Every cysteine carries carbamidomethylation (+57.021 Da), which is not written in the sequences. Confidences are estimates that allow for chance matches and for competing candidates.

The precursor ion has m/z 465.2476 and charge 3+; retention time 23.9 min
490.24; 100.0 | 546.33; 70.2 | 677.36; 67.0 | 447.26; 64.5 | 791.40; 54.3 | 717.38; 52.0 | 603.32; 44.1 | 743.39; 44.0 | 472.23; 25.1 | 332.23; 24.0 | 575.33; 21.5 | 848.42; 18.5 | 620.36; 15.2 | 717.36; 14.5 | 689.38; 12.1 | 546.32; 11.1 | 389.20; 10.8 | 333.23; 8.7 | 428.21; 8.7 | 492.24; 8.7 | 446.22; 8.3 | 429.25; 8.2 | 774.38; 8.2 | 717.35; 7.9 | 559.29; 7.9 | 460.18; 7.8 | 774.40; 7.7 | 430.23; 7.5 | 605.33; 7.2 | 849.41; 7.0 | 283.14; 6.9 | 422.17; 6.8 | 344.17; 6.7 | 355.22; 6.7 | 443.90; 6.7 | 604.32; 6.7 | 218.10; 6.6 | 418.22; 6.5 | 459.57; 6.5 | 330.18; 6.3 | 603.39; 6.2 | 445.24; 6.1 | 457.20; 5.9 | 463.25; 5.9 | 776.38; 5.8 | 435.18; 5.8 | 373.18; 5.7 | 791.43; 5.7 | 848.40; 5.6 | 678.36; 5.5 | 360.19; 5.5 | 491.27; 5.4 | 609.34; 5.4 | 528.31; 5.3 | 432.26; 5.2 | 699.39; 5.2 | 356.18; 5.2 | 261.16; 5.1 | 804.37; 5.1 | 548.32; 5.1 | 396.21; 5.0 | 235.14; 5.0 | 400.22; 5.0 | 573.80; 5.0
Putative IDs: {"RMTTINMVDGKK": 0.99}
Monoisotopic mass: 1392.7217 Da
Precursor mass error: -0.6 ppm
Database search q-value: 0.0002
Source protein: Potassium-transporting ATPase ATP-binding subunit (NEF87_001576, A0ABY6HPD0)
Order not fixed by the main ion series: R1-T3, G10-K12
What each peak is:
490.24; 100.0 [b4] | 546.33; 70.2 [y5] | 677.36; 67.0 [y6] | 447.26; 64.5 [y4] | 791.40; 54.3 [y7] | 717.38; 52.0 [b6] | 603.32; 44.1 [b5] | 743.39; 44.0 [?] | 472.23; 25.1 [b4-H2O] | 332.23; 24.0 [y3] | 575.33; 21.5 [a5] | 848.42; 18.5 [?] | 620.36; 15.2 [?] | 717.36; 14.5 [?] | 689.38; 12.1 [a6] | 546.32; 11.1 [?] | 389.20; 10.8 [b3] | 333.23; 8.7 [?] | 428.21; 8.7 [?] | 492.24; 8.7 [?] | 446.22; 8.3 [?] | 429.25; 8.2 [y4-H2O] | 774.38; 8.2 [y7-NH3] | 717.35; 7.9 [?] | 559.29; 7.9 [?] | 460.18; 7.8 [?] | 774.40; 7.7 [?] | 430.23; 7.5 [y4-NH3] | 605.33; 7.2 [?] | 849.41; 7.0 [?] | 283.14; 6.9 [?] | 422.17; 6.8 [?] | 344.17; 6.7 [?] | 355.22; 6.7 [?] | 443.90; 6.7 [?] | 604.32; 6.7 [?] | 218.10; 6.6 [?] | 418.22; 6.5 [?] | 459.57; 6.5 [parent-NH3^3] | 330.18; 6.3 [y6-H2O^2] | 603.39; 6.2 [?] | 445.24; 6.1 [?] | 457.20; 5.9 [?] | 463.25; 5.9 [?] | 776.38; 5.8 [?] | 435.18; 5.8 [?] | 373.18; 5.7 [?] | 791.43; 5.7 [?] | 848.40; 5.6 [b7] | 678.36; 5.5 [?] | 360.19; 5.5 [?] | 491.27; 5.4 [?] | 609.34; 5.4 [?] | 528.31; 5.3 [y5-H2O] | 432.26; 5.2 [?] | 699.39; 5.2 [?] | 356.18; 5.2 [?] | 261.16; 5.1 [?] | 804.37; 5.1 [?] | 548.32; 5.1 [?] | 396.21; 5.0 [y7^2] | 235.14; 5.0 [?] | 400.22; 5.0 [VDGK internal] | 573.80; 5.0 [?]

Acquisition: Sample organism: Candidatus Lokiarchaeum ossiferum. Sample details: material: formaldehyde-crosslinked cell lysate; treatment: anti-Lokiactin antibody pull-down; extract: immunoprecipitation, on-bead digest. Cleaved with trypsin. The instrument used was timsTOF HT.